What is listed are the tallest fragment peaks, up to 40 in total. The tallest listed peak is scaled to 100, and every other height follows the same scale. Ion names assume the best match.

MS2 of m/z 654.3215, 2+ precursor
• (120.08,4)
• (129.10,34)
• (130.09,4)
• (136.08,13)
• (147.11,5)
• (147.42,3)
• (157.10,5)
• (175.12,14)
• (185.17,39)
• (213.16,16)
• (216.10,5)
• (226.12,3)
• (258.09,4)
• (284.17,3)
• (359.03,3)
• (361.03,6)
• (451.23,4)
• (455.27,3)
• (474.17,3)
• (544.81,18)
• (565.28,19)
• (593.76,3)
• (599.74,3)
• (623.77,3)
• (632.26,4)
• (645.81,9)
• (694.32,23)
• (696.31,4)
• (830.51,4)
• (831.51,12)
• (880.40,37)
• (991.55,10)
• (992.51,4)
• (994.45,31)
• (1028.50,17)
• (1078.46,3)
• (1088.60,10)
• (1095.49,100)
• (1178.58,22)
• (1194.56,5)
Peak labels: 120.08 [immonium F], 175.12 [y(1)], 185.17 [a(2)], 213.16 [b(2)], 216.10 [internal TN], 451.23 [y(3)], 565.28 [y(4)], 645.81 [precursor-NH3++], 694.32 [y(5)], 880.40 [y(6)], 994.45 [y(7)], 1078.46 [y(8)-NH3], 1095.49 [y(8)], 1194.56 [y(9)]
First choice: LVTNWENFER
Estimated confidence: 99%
PTMs: none | Chemical formula: C59H86N16O18 | Precursor mass error: -1.6 ppm | Matched intensity: 60% | Backbone bonds with an ion: 8 of 9 | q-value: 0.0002 | Observed mass: 1306.628 Da

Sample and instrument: Species listed for the study: Spodoptera frugiperda and Trichoplusia ni. Enzymatic digestion was performed using trypsin. Fragment m/z values are singly charged equivalents where a charge could be assigned, and as recorded otherwise.